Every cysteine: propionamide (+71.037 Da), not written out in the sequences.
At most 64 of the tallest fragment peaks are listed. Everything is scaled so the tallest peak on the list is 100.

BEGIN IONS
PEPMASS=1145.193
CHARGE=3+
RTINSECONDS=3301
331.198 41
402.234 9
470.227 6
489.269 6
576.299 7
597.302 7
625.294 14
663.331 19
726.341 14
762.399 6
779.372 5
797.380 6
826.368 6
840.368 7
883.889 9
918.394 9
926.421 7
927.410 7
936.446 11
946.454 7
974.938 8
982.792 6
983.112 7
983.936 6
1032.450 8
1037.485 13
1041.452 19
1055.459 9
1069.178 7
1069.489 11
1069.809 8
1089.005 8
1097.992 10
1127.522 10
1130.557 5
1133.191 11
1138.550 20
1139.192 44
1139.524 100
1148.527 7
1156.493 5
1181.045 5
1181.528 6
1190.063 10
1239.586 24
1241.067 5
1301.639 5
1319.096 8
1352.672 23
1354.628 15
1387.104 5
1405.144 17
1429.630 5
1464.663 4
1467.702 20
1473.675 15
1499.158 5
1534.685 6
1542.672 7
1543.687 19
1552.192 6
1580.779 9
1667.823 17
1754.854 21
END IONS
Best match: EVTSAHTAEETTGNNHSSLDLTTTCVSSSAPSK [almost certain]
Formula: C138H225N41O59S
Bonds covered: 24 of 32
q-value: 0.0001
Residues the ladder does not order: E1-A5, G13-N15, P31-K33
Fragment assignments:
- y3, 331.20
- y4, 402.23
- b5-H2O, 470.23
- y5, 489.27
- y6, 576.30
- a6, 597.30
- b6, 625.29
- y7, 663.33
- b7, 726.34
- y8, 762.40
- b8-H2O, 779.37
- b8, 797.38
- b16(2+), 840.37
- b17(2+), 883.89
- b18-H2O(2+), 918.39
- b9, 926.42
- b18(2+), 927.41
- y9, 936.45
- y18(2+), 946.45
- b19-H2O(2+), 974.94
- b19(2+), 983.94
- b20-H2O(2+), 1032.45
- y10, 1037.49
- b20(2+), 1041.45
- b10, 1055.46
- y21(2+), 1089.01
- b21(2+), 1097.99
- y11, 1138.55
- parent-H2O(3+), 1139.19
- y22(2+), 1139.52
- b22(2+), 1148.53
- b11, 1156.49
- y23-H2O(2+), 1181.05
- y23-NH3(2+), 1181.53
- y23(2+), 1190.06
- y12, 1239.59
- b24-NH3(2+), 1241.07
- y25(2+), 1319.10
- y13, 1352.67
- y26(2+), 1354.63
- y27(2+), 1405.14
- b27(2+), 1429.63
- b28-NH3(2+), 1464.66
- y14, 1467.70
- y28(2+), 1473.68
- b15, 1542.67
- b30-NH3(2+), 1543.69
- b30(2+), 1552.19
- y15, 1580.78
- y16, 1667.82
- y17, 1754.85

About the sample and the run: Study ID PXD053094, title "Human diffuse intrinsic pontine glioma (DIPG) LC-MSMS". Biological source: Homo sapiens. Sample details: material: anti-Flag immunoprecipitate from whole-cell lysate; extract: Flag affinity pull-down, SDS-PAGE gel bands. Digestion: trypsin. Tandem mass spectra were obtained on Q Exactive HF by means of HCD fragmentation.